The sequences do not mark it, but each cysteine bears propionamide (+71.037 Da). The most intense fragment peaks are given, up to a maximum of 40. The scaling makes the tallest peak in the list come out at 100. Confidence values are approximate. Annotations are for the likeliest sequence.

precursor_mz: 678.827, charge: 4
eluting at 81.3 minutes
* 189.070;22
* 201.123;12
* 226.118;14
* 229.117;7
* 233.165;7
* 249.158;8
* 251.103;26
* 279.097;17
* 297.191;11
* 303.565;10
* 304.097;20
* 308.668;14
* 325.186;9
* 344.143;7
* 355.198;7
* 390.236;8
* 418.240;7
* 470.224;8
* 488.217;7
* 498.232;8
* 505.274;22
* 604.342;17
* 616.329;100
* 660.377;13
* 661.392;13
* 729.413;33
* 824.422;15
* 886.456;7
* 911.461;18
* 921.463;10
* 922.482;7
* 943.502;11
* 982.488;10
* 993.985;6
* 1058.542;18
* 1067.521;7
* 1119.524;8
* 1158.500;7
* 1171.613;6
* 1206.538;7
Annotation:
390.236	y3 +KDK
616.329	y5 +PE
308.668	y5^2
729.413	y6 +I
943.502	y8 +DV
1058.542	y9 +D
1171.613	y10 +L
189.070	b2 +GM
304.097	b3 +D
201.123	internal LS
229.117	internal DL
251.103	internal DY-28
279.097	internal DY
344.143	internal LDD
355.198	internal PEK
470.224	internal PEKD
Proposed sequence: GMDYLFSQHDLSFLDDVIPEKDK (probable, 90%)
Theoretical neutral mass: 2711.2789 Da
Bond coverage: 8 of 22
Organism: Bos taurus
Measured neutral mass: 2711.279 Da

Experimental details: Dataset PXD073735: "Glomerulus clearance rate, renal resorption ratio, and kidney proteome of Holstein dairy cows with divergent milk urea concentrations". Organism(s): Bos taurus. The sample: strain: German Holstein; material: kidney cortex and medulla; medium: total mixed ration, 15% crude protein. The peptides result from digestion with trypsin. The data come from Q Exactive HF.